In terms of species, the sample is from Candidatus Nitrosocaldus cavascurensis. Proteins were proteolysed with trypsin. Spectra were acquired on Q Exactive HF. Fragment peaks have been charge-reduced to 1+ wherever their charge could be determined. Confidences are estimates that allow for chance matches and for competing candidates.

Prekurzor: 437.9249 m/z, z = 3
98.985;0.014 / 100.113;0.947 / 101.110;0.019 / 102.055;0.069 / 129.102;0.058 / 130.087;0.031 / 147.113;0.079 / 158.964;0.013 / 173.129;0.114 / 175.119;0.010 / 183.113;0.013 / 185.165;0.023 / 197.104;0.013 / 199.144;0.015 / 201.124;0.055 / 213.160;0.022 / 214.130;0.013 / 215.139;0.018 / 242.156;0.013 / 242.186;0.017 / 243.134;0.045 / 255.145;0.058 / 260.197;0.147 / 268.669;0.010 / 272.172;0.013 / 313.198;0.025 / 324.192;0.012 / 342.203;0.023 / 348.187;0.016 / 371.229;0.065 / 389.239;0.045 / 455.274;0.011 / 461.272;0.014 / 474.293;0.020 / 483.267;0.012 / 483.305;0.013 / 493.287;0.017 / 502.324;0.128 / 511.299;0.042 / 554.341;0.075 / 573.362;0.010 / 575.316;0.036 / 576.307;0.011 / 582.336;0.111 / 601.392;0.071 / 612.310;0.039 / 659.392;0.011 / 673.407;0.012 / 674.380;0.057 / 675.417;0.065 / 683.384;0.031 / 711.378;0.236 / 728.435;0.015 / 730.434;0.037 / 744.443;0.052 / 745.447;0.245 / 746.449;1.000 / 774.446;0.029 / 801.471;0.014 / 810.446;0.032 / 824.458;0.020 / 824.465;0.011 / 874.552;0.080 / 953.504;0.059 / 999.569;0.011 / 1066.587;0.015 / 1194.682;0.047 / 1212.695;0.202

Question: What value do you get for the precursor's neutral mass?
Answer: Take the m/z, subtract 1.00728, multiply what remains by 3, and you get 1310.753 Da.

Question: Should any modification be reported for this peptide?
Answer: No modification to report.

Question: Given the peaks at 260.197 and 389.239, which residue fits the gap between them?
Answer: A gap of 129.042 fits glutamate (E), residue mass 129.043.

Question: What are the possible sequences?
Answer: VGRPTAEVLELK 99%

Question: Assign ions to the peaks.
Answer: 102.055 (imm(E)); 129.102 (a2); 130.087 (y1-NH3); 147.113 (y1); 242.186 (y2-H2O); 260.197 (y2); 313.198 (b3); 324.192 (internal EVL-H2O); 342.203 (internal EVL); 371.229 (y3-H2O); 389.239 (y3); 483.305 (a5); 493.287 (b5-H2O); 502.324 (y4); 511.299 (b5); 554.341 (a6); 582.336 (b6); 601.392 (y5); 683.384 (a7); 711.378 (b7); 730.434 (y6); 801.471 (y7); 810.446 (b8); 999.569 (y9); 1194.682 (y11-H2O); 1212.695 (y11)

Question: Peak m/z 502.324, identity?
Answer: The peak at m/z 502.324 is assigned to y4, which represents the last 4 residues (LELK), charge 1+.